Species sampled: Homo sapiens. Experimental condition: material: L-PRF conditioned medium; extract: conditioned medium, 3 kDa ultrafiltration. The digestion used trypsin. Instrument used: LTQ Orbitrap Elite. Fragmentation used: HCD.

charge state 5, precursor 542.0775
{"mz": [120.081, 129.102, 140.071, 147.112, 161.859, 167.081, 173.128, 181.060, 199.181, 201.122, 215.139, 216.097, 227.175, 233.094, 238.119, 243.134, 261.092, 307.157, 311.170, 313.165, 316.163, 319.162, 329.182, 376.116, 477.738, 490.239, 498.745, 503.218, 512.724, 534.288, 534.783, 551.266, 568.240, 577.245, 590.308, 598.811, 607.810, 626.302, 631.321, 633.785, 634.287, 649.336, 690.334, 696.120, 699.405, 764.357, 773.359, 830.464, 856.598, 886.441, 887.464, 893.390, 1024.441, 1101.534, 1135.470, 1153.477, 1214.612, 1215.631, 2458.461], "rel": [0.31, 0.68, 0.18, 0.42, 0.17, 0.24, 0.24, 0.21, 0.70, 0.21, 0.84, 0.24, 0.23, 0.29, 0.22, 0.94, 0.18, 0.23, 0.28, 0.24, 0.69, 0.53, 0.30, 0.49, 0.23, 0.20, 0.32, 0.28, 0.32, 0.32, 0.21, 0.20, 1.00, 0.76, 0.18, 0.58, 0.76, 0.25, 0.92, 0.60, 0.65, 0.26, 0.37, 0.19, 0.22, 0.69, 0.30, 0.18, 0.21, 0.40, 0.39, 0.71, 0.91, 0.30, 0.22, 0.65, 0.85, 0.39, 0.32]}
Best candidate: ISQLTRMGPTELLIEMEDW(+15.99)KGDK [good]
Modified residues: oxidation on W19
Mass error: +3.9 ppm
Cleavages seen: 15 of 22
From protein: Fibrinogen beta chain (FGB, P02675)
Protein positions: 329-351
Protein's organism: Homo sapiens
Residues the ladder does not order: I1-S2, L4-R6, P9-E11, W19-K20, G21-D22
Interpreted peaks: 129.102 y1-H2O; 147.112 y1; 173.128 a2; 199.181 int LL-CO; 201.122 b2; 215.139 int LT; 216.097 int SQ; 227.175 int LL; 243.134 int EL; 311.170 b3-H2O; 316.163 y5-H2O++; 319.162 y3; 329.182 b3; 376.116 int MED; 503.218 int IEME; 512.724 y8++; 534.288 b10-H2O++; 534.783 b10-NH3++; 568.240 y9-H2O++; 577.245 y9++; 598.811 b11-H2O++; 607.810 b11++; 626.302 y16+++; 631.321 y5-H2O; 633.785 y10++; 634.287 y10++ 13C; 649.336 y5; 690.334 y11++; 699.405 b6; 764.357 y6; 830.464 b7; 887.464 b8; 893.390 y7; 1024.441 y8; 1135.470 y9-H2O; 1153.477 y9; 1214.612 b11